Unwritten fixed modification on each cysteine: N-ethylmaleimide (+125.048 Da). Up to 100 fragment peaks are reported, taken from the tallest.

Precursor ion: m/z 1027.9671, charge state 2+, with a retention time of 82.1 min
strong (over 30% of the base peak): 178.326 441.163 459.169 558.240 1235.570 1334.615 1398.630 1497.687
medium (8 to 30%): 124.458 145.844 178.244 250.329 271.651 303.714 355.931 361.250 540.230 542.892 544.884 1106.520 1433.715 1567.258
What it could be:
#1 EVDDVVYEADCAM[Oxidation]ITIK, 0.90
Elemental formula: C88H139N19O33S2
Theoretical neutral mass: 2053.9224 Da
Precursor mass error: -1.3 ppm
Intensity explained: 58%
Backbone bonds with an ion: 6 of 16
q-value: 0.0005
Measured neutral mass: 2053.920 Da
Order not shown by the fragments: E1-D4, A9-I14, T15-K17
Assigned peaks: y(11) = 1398.630; b(5) = 558.240; y(12) = 1497.687; b(4) = 459.169; y(10) = 1235.570; b(4)-H2O = 441.163; y(9) = 1106.520; b(5)-H2O = 540.230; y(3) = 361.250

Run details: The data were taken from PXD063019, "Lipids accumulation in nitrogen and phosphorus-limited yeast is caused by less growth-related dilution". The study's record names Yarrowia lipolytica and Rhodotorula toruloides. Sample conditions: strain: IFO0880; material: cells; method: label-free data-dependent acquisition, Orbitrap Fusion Lumos. The digestion used trypsin. Which fragmentation method? HCD.